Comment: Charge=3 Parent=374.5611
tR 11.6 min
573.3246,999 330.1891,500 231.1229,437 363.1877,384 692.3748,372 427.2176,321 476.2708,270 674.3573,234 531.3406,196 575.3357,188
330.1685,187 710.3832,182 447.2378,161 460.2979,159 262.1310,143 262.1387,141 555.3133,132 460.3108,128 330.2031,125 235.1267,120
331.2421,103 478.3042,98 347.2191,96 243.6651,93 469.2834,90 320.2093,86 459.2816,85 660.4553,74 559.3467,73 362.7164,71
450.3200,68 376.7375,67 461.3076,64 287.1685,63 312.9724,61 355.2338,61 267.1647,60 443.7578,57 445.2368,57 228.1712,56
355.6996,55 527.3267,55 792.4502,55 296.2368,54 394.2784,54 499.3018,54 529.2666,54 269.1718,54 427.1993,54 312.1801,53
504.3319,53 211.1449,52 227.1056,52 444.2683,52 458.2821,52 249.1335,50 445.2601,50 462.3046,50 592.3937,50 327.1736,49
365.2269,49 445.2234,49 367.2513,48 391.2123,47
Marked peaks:
262.1387: y_2
287.1685: y_5++
330.1685: LTD internal
355.6996: y_6++
363.1877: y_3
365.2269: VKH internal
394.2784: b_4-H2O
427.2176: PLTD internal
469.2834: y_8++
476.2708: y_4
531.3406: b_5-H2O
555.3133: y_5-H2O
573.3246: y_5
692.3748: y_6-H2O
710.3832: y_6
Rank 1: ALVKHPLTDK - 99%
Formula: C51H88N14O14 | Calculated mass: 1120.6604 Da | Bonds covered: 6 of 9 | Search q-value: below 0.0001 | Protein: Probable transaldolase (tal, Q57B82) | Species: Brucella abortus | Neutral mass: 1120.661 Da

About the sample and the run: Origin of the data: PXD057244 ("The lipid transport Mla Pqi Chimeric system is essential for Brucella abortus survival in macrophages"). The sample derives from Brucella abortus. The sample: material: cell lysate; extract: Strep-tag affinity pull-down of MpcA (MagStrep XT beads). Cleaved with trypsin. The mass spectrometer used for acquisition was timsTOF Pro.